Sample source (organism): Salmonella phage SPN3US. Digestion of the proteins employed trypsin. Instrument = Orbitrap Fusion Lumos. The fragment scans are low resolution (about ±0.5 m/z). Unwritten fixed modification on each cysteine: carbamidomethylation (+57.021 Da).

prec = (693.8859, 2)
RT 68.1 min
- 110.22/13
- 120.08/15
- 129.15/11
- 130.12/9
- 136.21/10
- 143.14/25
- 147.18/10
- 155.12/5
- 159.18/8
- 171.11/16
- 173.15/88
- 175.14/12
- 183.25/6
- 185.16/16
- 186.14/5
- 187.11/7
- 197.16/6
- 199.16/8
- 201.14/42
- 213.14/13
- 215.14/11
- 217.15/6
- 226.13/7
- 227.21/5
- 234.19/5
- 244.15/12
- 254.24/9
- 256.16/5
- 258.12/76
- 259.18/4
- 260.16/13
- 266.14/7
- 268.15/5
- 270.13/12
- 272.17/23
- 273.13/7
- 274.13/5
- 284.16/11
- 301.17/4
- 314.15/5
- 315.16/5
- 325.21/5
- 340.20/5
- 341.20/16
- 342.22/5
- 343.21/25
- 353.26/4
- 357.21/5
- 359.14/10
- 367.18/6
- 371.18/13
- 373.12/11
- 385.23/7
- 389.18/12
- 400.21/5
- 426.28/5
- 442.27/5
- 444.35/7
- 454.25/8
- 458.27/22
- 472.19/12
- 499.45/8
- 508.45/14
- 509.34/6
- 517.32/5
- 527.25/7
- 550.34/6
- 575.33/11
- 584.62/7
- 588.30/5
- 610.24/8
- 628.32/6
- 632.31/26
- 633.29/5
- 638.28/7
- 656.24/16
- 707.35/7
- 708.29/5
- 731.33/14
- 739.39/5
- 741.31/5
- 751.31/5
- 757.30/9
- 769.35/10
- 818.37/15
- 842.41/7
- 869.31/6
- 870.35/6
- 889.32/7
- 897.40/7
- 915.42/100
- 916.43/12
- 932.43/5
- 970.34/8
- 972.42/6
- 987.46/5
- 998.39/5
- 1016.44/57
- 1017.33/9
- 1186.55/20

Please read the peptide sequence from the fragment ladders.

Converting the precursor at m/z 693.8859 (2+) to neutral mass gives 1385.757 Da.

y series | from C-terminus | start H2O + H+ (19.018):
y1 147.18: +128.16 = K/Q
y2 260.16: +112.98 = L/I
y3 389.18: +129.02 = E
y4 575.33: +186.15 = W
y5 632.31: +56.98 = G
y6 731.33: +99.02 = V
y7 818.37: +87.04 = S
y8 915.42: +97.05 = P
y9 1016.44: +101.02 = T
y11 1186.55: +170.11 = a mass that would fit A + V, or G + L/I
Delta mass, final y ion to intact peptide (MH+): 200.21 = a mass that would fit A + E, or L/I + S, or T + V

b ions, from the N-terminus, starting at a proton (1.007):
b2 201.14: +200.13 = a mass that would fit A + E, or L/I + S, or T + V
b3 258.12: +56.98 = G
b4 371.18: +113.06 = L/I
b5 472.19: +101.01 = T
b7 656.24: +184.05 = a mass that would fit A + L/I, or P + S

Partial sequence: <200.13>GLTPSVGWEL(K/Q). L is written for L/I.

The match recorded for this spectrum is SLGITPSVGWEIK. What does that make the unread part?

- SL: calculated 200.116, observed 200.13
The whole peptide comes to 1385.755 Da, against 1385.757 measured.

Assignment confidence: almost certain
Fragment matches:
147.18: y1
173.15: a2
201.14: b2
258.12: b3
260.16: y2
343.21: a4
353.26: b4-H2O
371.18: b4
389.18: y3
454.25: b5-H2O
458.27: y8^2
472.19: b5
575.33: y4
628.32: a7
632.31: y5
633.29: y5 iso1
638.28: b7-H2O
656.24: b7
731.33: y6
818.37: y7
897.40: y8-H2O
915.42: y8
916.43: y8 iso1
1016.44: y9
1017.33: y9 iso1
1186.55: y11